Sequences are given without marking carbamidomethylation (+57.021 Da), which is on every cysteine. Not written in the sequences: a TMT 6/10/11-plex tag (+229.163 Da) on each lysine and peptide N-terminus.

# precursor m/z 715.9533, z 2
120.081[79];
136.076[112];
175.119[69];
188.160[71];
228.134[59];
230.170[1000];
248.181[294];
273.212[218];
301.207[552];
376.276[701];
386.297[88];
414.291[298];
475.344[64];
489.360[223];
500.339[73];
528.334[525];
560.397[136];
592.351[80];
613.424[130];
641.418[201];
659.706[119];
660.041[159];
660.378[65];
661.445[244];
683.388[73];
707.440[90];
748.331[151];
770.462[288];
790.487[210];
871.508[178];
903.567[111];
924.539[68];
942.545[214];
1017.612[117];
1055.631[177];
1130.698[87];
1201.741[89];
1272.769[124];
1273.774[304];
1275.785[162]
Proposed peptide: ALNIETAIK
Assignment confidence: 99%
PTMs: only the fixed ones
Molecular formula: C59[13C]8H117N13[15N]2O18
Theoretical neutral mass: 1429.8910 Da
Precursor error: +0.7 ppm
Cleavages seen: 8 of 8
Measured neutral mass: 1429.892 Da
Peptide ends: one end was not made by the enzyme
Assigned peaks: {"intact tag": 230.170, "y1": 376.276, "b1": 301.207, "b3": 528.334, "b2": 414.291, "b5": 770.462, "y4": 661.445, "y2": 489.360, "a1": 273.212, "b7": 942.545, "y5": 790.487, "b4": 641.418, "b6": 871.508, "b8": 1055.631, "y3": 560.397, "a4": 613.424, "y7": 1017.612, "y6": 903.567, "prec-NH3++": 707.440, "a2": 386.297, "y8": 1130.698, "a3": 500.339, "b7-H2O": 924.539, "internal LN": 228.134}

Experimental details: Organism of origin: Homo sapiens. Sample conditions: material: lung tissue; clinical group: never-smoker lung adenocarcinoma without EGFR or ALK alteration; extract: tryptic peptides, high-pH reversed-phase fraction, global proteome; fraction: 9. Protease used: trypsin. Acquisition: HCD on Q Exactive.